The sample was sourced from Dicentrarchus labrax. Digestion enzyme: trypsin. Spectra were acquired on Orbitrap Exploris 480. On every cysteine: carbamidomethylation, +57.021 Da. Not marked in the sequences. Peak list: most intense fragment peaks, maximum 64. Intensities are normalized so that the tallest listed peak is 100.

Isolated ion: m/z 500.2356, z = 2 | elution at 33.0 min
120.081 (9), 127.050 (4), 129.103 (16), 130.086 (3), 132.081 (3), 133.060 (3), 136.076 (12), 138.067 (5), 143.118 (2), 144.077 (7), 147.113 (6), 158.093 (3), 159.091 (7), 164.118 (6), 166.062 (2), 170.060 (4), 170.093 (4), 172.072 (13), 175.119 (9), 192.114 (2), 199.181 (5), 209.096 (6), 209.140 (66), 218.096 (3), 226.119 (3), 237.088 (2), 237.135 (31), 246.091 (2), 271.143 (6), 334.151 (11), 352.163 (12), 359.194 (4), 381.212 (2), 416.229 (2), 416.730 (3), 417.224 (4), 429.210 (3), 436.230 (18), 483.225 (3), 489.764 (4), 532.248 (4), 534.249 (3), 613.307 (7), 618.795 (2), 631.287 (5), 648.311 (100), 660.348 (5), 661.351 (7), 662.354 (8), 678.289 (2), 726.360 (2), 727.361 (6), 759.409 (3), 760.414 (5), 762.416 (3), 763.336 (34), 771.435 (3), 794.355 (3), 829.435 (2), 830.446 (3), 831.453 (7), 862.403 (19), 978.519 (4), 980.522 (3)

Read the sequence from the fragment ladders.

Precursor record: m/z 500.2356 | charge 2+ | neutral mass 998.457 Da.

y series from the C-terminal end, starting value H2O + H+ (19.018):
y1 175.119: +156.101 = R
y3 436.230: +261.111 = perhaps F + N (order unknown)
y5 648.311: +212.081 = perhaps D + P (order unknown)
y6 763.336: +115.025 = D
y7 862.403: +99.067 = V
End of the y ladder to MH+: 137.06 = H

b series, N-terminal end first, starting from the mass of a proton (1.007):
b2 237.135: +236.128 = perhaps H + V (order unknown)
b3 352.163: +115.028 = D
b 678.289: +326.126 = a gap consistent with Y + Y
MH+ minus water minus the last b ion: 303.16 = perhaps F + R (order unknown)

Joining the ladders at b 678.289 and y 436.230: 114.05 = N
Joining the ladders at b 678.289 and y 175.119: 147.06 = F

Together the steps give HVD[212.081 Da]NFR, with each open stretch written as its mass.

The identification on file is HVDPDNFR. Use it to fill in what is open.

212.081 Da is PD, whose residues add up to 212.080.
Whole peptide: calculated 998.457 Da, measured 998.457.

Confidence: confident
Marked peaks:
y1 +R 175.119
y3 +NF 436.230
y5 +PD 648.311
y6 +D 763.336
y7 +V 862.403
b2 +HV 237.135
b3 +D 352.163
b6 +PDN 678.289
y1-NH3 158.093
y5-NH3 631.287
b3-H2O 334.151
a2 209.140
F immonium 120.081